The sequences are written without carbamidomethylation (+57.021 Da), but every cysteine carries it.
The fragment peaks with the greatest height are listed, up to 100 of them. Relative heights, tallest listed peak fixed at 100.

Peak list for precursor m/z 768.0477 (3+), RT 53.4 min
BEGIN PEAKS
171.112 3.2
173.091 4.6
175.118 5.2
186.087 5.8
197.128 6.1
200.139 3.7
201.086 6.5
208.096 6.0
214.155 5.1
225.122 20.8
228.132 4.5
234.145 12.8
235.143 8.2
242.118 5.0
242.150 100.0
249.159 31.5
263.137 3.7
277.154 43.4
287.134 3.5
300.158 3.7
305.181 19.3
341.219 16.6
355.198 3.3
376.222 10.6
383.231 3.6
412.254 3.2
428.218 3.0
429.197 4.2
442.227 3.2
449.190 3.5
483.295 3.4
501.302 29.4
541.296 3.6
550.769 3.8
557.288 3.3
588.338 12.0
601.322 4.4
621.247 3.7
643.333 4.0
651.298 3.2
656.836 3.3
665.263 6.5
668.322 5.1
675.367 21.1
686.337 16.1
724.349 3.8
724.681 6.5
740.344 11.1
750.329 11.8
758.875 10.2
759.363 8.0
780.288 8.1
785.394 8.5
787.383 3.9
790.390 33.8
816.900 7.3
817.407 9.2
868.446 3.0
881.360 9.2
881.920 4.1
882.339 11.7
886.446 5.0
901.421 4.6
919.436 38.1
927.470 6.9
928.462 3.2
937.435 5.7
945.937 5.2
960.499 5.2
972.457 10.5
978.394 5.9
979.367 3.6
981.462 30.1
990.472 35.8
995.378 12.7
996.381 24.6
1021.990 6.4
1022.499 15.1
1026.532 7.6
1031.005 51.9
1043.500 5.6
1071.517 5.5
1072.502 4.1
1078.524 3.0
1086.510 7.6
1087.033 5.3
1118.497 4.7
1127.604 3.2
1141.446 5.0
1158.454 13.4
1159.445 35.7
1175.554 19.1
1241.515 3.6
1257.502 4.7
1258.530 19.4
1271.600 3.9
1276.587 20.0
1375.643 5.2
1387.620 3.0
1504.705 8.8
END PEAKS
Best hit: IQVAEEKEVTGQAEDSSPVASK, probability 99%
Modifications: none; Formula: C96H160N26O39; Error: -5.4 ppm; Bonds covered: 18 of 21; Measured neutral mass: 2301.121 Da; Residues the ladder does not order: I1-Q2, G11-Q12, P18-V19
Assignments: y2 = 234.145 | y3 = 305.181 | y5 = 501.302 | y6 = 588.338 | y7 = 675.367 | y8 = 790.390 | y9 = 919.436 | y10 = 990.472 | y12 = 1175.554 | y13 = 1276.587 | y14 = 1375.643 | y15 = 1504.705 | y16 2+ = 816.900 | y18 2+ = 945.937 | y19 2+ = 981.462 | y20 2+ = 1031.005 | b2 = 242.150 | b3 = 341.219 | b4 = 412.254 | b5 = 541.296 | b8 = 927.470 | b9 = 1026.532 | b10 = 1127.604 | b12 2+ = 656.836 | b17 2+ = 901.421 | b21 2+ = 1078.524 | y5-H2O = 483.295 | y10-H2O = 972.457 | y11-H2O 2+ = 550.769 | y18-NH3 2+ = 937.435 | y20-H2O 2+ = 1021.990 | y20-NH3 2+ = 1022.499 | y21-NH3 2+ = 1086.510 | b2-NH3 = 225.122 | a2 = 214.155 | internal-VA = 171.112 | internal-AE-CO = 173.091 | internal-GQ = 186.087 | internal-PV = 197.128 | internal-QV-CO = 200.139 | internal-AE = 201.086 | internal-QV = 228.132 | internal-TGQ = 287.134 | internal-SPVA = 355.198 | internal-VAEE = 429.197 | y16 2+ isotope = 817.407

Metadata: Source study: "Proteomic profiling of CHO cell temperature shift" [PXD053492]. The analysed material came from Cricetulus griseus. Cells were lysed in RIPA buffer with sonication, then digested with trypsin by semi-automated SP3. Peptides were separated by nano C18 reversed-phase LC with a 150 min gradient and analysed by Orbitrap DDA (top 20 HCD) in positive mode. The sample: strain: CHO-K1 (monoclonal antibody producing); material: cells; medium: SFM-II; treatment: 37 °C (no shift). For digestion, trypsin was used. The mass spectrometer used was Orbitrap Eclipse, with HCD as the fragmentation method.